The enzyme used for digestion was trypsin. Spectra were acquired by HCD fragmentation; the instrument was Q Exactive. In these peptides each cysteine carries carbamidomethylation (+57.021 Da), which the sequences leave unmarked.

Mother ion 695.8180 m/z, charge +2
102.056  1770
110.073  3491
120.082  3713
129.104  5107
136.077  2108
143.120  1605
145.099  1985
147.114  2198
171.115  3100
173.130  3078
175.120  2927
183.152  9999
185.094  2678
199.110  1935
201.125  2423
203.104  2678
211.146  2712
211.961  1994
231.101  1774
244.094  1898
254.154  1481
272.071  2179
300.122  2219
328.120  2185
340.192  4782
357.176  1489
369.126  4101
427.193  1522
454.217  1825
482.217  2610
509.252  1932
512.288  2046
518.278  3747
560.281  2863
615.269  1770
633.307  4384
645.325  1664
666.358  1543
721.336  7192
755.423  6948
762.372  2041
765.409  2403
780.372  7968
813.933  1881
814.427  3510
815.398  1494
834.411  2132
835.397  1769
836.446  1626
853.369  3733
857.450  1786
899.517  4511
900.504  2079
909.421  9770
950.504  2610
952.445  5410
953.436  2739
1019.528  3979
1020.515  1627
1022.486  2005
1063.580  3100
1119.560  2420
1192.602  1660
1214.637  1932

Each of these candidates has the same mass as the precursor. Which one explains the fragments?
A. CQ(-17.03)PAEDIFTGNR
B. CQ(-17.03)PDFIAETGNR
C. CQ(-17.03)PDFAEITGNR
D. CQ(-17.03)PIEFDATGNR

Answer: D (CQ(-17.03)PIEFDATGNR). b and y ion matches: 6 for A, 6 for B, 6 for C and 10 for D.

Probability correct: 0.90
Annotation:
102.056,immonium E
120.082,immonium F
175.120,y1+
272.071,b2+
340.192,int(PIE)
369.126,b3+
454.217,a4+
482.217,b4+
518.278,y5+
560.281,y10++
633.307,y6+
762.372,y7-H2O+
780.372,y7+
909.421,y8+
1022.486,y9+
1119.560,y10+